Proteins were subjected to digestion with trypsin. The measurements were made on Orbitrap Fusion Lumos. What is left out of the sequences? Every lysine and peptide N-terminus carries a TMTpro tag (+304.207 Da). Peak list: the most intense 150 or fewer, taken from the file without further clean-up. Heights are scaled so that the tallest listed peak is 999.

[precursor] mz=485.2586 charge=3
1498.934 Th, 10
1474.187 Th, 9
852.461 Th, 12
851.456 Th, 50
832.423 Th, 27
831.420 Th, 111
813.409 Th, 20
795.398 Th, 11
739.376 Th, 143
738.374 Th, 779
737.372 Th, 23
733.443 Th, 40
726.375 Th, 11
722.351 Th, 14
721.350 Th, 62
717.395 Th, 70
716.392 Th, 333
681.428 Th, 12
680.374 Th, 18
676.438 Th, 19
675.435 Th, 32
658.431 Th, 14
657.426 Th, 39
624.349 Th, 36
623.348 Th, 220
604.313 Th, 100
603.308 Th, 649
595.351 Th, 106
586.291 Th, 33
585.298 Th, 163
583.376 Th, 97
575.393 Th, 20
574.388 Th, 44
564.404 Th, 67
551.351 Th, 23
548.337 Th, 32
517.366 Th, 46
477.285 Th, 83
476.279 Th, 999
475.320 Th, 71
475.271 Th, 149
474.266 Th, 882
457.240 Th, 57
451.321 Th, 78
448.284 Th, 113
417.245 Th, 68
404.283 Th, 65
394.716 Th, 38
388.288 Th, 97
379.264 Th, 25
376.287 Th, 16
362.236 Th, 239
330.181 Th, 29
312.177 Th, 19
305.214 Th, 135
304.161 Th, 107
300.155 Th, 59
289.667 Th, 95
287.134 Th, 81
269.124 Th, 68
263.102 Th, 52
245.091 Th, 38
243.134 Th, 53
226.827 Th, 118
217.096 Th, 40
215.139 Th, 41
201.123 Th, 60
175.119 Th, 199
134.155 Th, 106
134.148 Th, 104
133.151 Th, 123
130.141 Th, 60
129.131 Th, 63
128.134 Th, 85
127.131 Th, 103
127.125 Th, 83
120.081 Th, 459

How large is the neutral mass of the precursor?
Neutral mass = 3 × (m/z − 1.00728) = 1452.754 Da.

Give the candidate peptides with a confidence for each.
GNFDLEGLER, 99%

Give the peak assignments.
120.081 immonium F | 127.125 reporter | 127.131 reporter | 128.134 reporter | 129.131 reporter | 130.141 reporter | 133.151 reporter | 134.148 reporter | 134.155 reporter | 175.119 y1+ | 215.139 int LE-CO | 243.134 int LE | 263.102 int FD | 287.134 y2-NH3+ | 300.155 int LEG | 304.161 y2+ | 305.214 cleaved tag | 362.236 b1+ | 417.245 y3+ | 448.284 a2+ | 457.240 y4-NH3+ | 474.266 y4+ | 475.271 y4+ 13C | 476.279 b2+ | 477.285 b2+ 13C | 585.298 y5-H2O+ | 595.351 a3+ | 603.308 y5+ | 604.313 y5+ 13C | 623.348 b3+ | 624.349 b3+ 13C | 716.392 y6+ | 717.395 y6+ 13C | 721.350 b4-NH3+ | 722.351 b4-NH3+ 13C | 738.374 b4+ | 739.376 b4+ 13C | 813.409 y7-H2O+ | 831.420 y7+ | 832.423 y7+ 13C | 851.456 b5+ | 852.461 b5+ 13C